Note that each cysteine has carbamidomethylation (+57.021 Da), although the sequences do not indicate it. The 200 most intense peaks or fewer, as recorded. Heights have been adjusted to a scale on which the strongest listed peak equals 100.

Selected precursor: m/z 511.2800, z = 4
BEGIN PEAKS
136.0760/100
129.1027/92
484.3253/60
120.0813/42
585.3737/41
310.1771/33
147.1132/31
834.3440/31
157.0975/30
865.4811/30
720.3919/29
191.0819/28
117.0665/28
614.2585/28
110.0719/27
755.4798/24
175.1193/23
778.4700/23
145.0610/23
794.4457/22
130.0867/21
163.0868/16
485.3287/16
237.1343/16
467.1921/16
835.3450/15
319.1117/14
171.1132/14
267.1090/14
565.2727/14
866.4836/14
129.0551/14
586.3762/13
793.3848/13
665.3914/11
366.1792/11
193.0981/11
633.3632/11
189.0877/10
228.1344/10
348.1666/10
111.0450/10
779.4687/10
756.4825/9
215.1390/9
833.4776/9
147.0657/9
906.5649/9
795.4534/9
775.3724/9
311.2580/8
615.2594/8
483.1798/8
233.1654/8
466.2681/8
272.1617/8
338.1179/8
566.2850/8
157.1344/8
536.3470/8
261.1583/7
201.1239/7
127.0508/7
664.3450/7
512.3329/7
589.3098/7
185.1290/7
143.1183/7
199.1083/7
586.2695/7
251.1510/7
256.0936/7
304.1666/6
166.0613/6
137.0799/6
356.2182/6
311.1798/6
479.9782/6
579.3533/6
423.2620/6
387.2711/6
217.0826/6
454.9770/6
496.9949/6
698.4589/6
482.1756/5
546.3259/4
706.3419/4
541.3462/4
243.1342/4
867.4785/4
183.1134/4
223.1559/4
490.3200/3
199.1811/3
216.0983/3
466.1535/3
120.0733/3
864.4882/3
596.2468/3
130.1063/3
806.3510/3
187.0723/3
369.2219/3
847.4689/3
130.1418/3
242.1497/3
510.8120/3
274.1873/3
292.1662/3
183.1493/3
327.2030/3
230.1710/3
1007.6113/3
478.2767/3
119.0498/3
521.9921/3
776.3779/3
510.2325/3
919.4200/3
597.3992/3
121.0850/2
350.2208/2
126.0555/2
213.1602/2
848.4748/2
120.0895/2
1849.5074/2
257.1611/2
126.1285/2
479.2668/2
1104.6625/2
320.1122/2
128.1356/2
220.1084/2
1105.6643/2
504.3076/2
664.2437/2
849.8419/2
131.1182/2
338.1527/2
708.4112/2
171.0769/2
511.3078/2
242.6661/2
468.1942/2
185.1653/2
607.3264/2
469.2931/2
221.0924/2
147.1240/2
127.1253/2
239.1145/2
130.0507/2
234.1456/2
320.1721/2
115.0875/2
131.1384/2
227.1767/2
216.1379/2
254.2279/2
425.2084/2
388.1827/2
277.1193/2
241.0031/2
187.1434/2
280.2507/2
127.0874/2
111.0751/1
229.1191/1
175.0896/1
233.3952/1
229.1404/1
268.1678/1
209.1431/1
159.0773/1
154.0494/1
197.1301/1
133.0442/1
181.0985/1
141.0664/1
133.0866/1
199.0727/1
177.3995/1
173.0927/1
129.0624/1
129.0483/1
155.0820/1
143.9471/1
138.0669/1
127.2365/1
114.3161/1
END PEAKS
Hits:
1. GSEVHLQADPTKLELLYK as its M+1 isotope (confidence 90%)
Mods: none
Chemical formula: C92H149N23O29
Monoisotopic mass: 2040.0892 Da
Explained intensity: 32%
Cleavages seen: 10 of 17
Precursor neutral mass: 2041.091 Da (M+1 peak)
Order not fixed by the main ion series: G1-S2, E3-D9
Fragment ions:
ion	m/z
H immonium	110.0719
H immonium iso1	111.0751
a2	117.0665
b2-H2O	127.0508
y1-H2O	129.1027
y1-NH3	130.0867
y1-H2O iso1	130.1063
Y immonium	136.0760
Y immonium iso1	137.0799
b2	145.0610
y1	147.1132
b3-H2O	256.0936
y2-H2O	292.1662
y2	310.1771
y2 iso1	311.1798
internal-PTK	327.2030
internal-EVH-H2O	348.1666
internal-VHL	350.2208
internal-LEL	356.2182
internal-EVH	366.1792
y3	423.2620
internal-VHLQ	478.2767
y8^2	504.3076
y4	536.3470
y5	665.3914
y6	778.4700
y6 iso1	779.4687
y7	906.5649
b9-H2O	919.4200
y8	1007.6113
y9	1104.6625
y9 iso1	1105.6643

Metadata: The biological material was derived from Homo sapiens. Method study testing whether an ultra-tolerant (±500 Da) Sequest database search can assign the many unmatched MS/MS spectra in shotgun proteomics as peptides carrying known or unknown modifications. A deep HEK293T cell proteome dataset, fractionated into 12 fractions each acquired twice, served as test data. Experimental condition: strain: HEK293T; material: cells; method: Q Exactive, data-dependent MS/MS. The peptides come from proteins digested with trypsin. Frag. method: HCD.